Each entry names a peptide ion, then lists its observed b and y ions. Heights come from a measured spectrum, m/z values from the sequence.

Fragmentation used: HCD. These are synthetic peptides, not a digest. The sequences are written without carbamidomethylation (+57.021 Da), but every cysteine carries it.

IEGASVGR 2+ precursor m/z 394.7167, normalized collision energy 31
175.119=5.0 <y1+>
232.140=6.0 <y2+>
243.134=13.0 <b2+>
300.155=4.0 <b3+>
331.209=4.0 <y3+>
418.241=11.0 <y4+>
489.278=5.0 <y5+>
546.299=100.0 <y6+>
675.342=51.0 <y7+>

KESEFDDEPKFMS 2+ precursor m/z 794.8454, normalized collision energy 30
237.090=16.0 <y2+>
258.145=15.0 <b2+>
345.177=6.0 <b3+>
384.159=6.0 <y3+>
474.219=13.0 <b4+>
512.254=11.0 <y4+>
603.270=7.0 <b10++>
609.307=57.0 <y5+>
621.288=13.0 <b5+>
676.804=72.0 <b11++>
736.315=26.0 <b6+>
738.349=6.0 <y6+>
742.324=35.0 <b12++>
851.342=34.0 <b7+>
853.376=6.0 <y7+>
968.403=6.0 <y8+>
980.384=100.0 <b8+>
1077.437=12.0 <b9+>
1115.471=8.0 <y9+>
1205.532=19.0 <b10+>
1244.514=3.0 <y10+>
1331.546=9.0 <y11+>
1460.589=4.0 <y12+>

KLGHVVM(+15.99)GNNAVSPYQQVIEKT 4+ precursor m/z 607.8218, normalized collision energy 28
120.066=15.0 <y1+>
242.186=1.0 <b2+>
248.160=14.0 <y2+>
356.187=8.0 <b10+++>
377.203=9.0 <y3+>
379.866=10.0 <b11+++>
391.223=2.0 <b7++>
423.240=3.0 <y7++>
441.899=18.0 <b13+++>
474.250=2.0 <b14+++>
476.755=16.0 <b9++>
490.287=14.0 <y4+>
533.777=67.0 <b10++>
535.335=2.0 <b5+>
553.298=38.0 <y9++>
569.295=100.0 <b11++>
571.291=5.0 <b16+++>
589.356=11.0 <y5+>
596.814=18.0 <y10++>
613.977=3.0 <b17+++>
618.830=29.0 <b12++>
634.404=3.0 <b6+>
662.346=32.0 <b13++>
710.872=7.0 <b14++>
717.414=10.0 <y6+>
792.404=10.0 <b15++>
845.473=10.0 <y7+>
856.433=7.0 <b16++>
920.462=5.0 <b17++>
952.503=4.0 <b9+>
969.996=4.0 <b18++>
1008.536=5.0 <y8+>
1105.589=16.0 <y9+>
1192.621=12.0 <y10+>

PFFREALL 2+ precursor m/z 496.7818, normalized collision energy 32
132.102=23.0 <y1+>
245.128=11.0 <b2+>
245.186=8.0 <y2+>
274.653=2.0 <b4++>
339.174=9.0 <b5++>
374.692=42.0 <b6++>
431.235=6.0 <b7++>
548.298=3.0 <b4+>
601.367=8.0 <y5+>
677.341=9.0 <b5+>
748.435=81.0 <y6+>
861.462=38.0 <b7+>
895.504=100.0 <y7+>

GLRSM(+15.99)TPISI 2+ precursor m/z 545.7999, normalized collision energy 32
132.102=44.0 <y1+>
171.113=4.0 <b2+>
219.134=100.0 <y2+>
327.214=5.0 <b3+>
331.668=11.0 <b6++>
380.195=24.0 <b7++>
414.246=3.0 <b4+>
429.271=10.0 <y4+>
436.737=6.0 <b8++>
480.253=8.0 <b9++>
517.289=7.0 <y9++>
530.318=3.0 <y5+>
561.281=10.0 <b5+>
662.329=76.0 <b6+>
759.382=4.0 <b7+>
872.466=92.0 <b8+>
959.498=18.0 <b9+>

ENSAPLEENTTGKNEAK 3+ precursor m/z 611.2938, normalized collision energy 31
147.113=9.0 <y1+>
218.150=10.0 <y2+>
244.093=7.0 <b2+>
331.125=4.0 <b3+>
461.235=4.0 <y4+>
481.749=1.0 <y9++>
546.270=4.0 <y10++>
610.791=32.0 <y11++>
646.352=7.0 <y6+>
667.333=12.0 <y12++>
715.860=100.0 <y13++>
747.400=6.0 <y7+>
751.378=8.0 <y14++>
794.894=7.0 <y15++>
848.447=5.0 <y8+>
962.490=6.0 <y9+>
1091.533=7.0 <y10+>
1220.575=9.0 <y11+>
1333.659=3.0 <y12+>
1430.712=1.0 <y13+>